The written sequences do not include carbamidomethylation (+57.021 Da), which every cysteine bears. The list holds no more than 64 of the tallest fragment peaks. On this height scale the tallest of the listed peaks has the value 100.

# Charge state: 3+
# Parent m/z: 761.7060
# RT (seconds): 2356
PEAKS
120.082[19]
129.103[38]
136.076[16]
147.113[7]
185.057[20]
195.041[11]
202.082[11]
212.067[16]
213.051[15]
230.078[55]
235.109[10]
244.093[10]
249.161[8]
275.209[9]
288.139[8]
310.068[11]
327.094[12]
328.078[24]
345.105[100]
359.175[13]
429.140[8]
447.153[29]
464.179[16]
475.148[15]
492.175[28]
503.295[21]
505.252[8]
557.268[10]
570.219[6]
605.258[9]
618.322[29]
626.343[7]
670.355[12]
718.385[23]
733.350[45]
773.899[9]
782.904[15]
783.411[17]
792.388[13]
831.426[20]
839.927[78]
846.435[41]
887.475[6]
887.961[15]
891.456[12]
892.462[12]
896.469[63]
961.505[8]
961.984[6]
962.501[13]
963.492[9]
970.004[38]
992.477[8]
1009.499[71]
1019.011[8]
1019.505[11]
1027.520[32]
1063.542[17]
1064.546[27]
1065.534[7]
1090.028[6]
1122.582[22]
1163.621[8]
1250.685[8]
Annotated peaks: 147.113 -> y1 +K; 275.209 -> y2 +K; 503.295 -> y4 +NN; 618.322 -> y5 +D; 733.350 -> y6 +D; 846.435 -> y7 +I; 1009.499 -> y8 +Y; 505.252 -> y8++; 1122.582 -> y9 +I; 1250.685 -> y10 +K; 718.385 -> y12++ +GQ; 782.904 -> y13++ +E; 839.927 -> y14++ +N; 896.469 -> y15++ +I; 970.004 -> y16++ +F; 1027.520 -> y17++ +D; 230.078 -> b2 +DN; 345.105 -> b3 +D; 492.175 -> b4 +F; 605.258 -> b5 +I; 129.103 -> y1-H2O; 992.477 -> y8-NH3; 773.899 -> y13-H2O++; 887.961 -> y15-NH3++; 1019.011 -> y17-NH3++; 212.067 -> b2-H2O; 213.051 -> b2-NH3; 327.094 -> b3-H2O; 328.078 -> b3-NH3; 475.148 -> b4-NH3; 202.082 -> a2; 464.179 -> a4; 244.093 -> int(NE); 120.082 -> immonium F; 136.076 -> immonium Y; 783.411 -> y13++ 13C; 1019.505 -> y17-NH3++ 13C
Peptide call: DNDFINEGQKIYIDDNNKK (99%)
Error: +6.4 ppm
Protein match: Phosphatidylinositol 5-phosphate 4-kinase type-2 alpha (PIP4K2A, P48426)
Protein positions: 235-253
Precursor neutral mass: 2282.096 Da
Residues the ladder does not order: D1-N2, G8-Q9
Further peaks fit a co-eluting peptide: GVMAVTAVTATAASDR, 2+, precursor 760.90. Ions: 288.139 -> b3; 359.175 -> b4; 792.388 -> y8; 891.456 -> y9; 1063.542 -> y11

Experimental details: This one is from Homo sapiens. Proteins were cut into peptides with trypsin. These are HCD spectra.